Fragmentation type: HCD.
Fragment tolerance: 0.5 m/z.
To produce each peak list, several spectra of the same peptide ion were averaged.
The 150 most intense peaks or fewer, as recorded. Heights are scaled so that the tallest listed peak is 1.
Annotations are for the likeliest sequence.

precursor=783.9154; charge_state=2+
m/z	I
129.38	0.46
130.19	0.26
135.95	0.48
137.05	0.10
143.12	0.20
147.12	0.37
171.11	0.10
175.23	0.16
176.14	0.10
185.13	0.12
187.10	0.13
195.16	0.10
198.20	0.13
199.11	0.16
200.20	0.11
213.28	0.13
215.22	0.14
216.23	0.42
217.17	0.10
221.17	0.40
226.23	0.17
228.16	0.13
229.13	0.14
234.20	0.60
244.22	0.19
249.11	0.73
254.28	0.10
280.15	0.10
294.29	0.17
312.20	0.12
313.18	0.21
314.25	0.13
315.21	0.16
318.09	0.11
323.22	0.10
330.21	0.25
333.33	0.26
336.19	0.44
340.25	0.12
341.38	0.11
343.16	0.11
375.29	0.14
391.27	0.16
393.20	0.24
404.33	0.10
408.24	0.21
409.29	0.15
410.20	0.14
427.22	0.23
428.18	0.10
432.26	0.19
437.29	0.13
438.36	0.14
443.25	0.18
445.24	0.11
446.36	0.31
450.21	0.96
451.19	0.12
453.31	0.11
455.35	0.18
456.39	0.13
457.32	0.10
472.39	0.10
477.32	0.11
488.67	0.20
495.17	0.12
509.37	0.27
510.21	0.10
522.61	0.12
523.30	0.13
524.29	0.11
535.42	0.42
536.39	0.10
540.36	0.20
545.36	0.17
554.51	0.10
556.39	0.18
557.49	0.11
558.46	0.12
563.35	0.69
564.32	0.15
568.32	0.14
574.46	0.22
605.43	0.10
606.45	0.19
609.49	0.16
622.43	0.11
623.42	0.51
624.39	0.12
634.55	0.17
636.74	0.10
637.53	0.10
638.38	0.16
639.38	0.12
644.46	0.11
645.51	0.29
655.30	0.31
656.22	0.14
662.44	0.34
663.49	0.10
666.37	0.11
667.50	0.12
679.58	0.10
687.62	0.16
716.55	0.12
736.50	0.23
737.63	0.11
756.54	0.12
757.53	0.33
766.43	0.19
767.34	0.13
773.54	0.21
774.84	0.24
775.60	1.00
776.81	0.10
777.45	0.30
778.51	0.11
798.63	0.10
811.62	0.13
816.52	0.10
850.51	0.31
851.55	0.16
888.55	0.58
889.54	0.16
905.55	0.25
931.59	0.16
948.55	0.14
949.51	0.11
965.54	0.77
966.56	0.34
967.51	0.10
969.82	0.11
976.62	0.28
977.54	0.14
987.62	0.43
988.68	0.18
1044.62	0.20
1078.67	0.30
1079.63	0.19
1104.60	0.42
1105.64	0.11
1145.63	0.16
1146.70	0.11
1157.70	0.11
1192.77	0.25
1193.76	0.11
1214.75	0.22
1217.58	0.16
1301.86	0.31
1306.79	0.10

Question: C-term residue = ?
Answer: K (lysine).

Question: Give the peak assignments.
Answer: [(147.12, "y1+"), (234.20, "y2+"), (333.33, "y3+"), (446.36, "y4+"), (574.46, "y5+"), (645.51, "y6+"), (773.54, "y7+"), (888.55, "y8+"), (987.62, "y9+"), (1157.70, "y11+"), (1214.75, "y12+"), (1301.86, "y13+"), (410.20, "b4+"), (216.23, "y2-H2O+"), (556.39, "y5-H2O+"), (249.11, "b2-NH3+"), (336.19, "b3-NH3+"), (393.20, "b4-NH3+"), (450.21, "b5-NH3+"), (563.35, "b6-NH3+"), (777.45, "b8-NH3+"), (1104.60, "b11-NH3+"), (451.19, "b5-NH3+ M+1"), (564.32, "b6-NH3+ M+1"), (778.51, "b8-NH3+ M+1"), (889.54, "y8+ M+1"), (988.68, "y9+ M+1"), (1105.64, "b11-NH3+ M+1")]

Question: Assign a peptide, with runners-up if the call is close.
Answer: {"QHSGGLVDQAQLVSK": "99%"}

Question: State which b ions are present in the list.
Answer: b4.

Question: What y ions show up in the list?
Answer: y1, y2, y3, y4, y5, y6, y7, y8, y9, y11, y12 and y13.

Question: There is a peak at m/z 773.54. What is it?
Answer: m/z 773.54 is due to y7+, that is, the last 7 residues (QAQLVSK), charge 1+.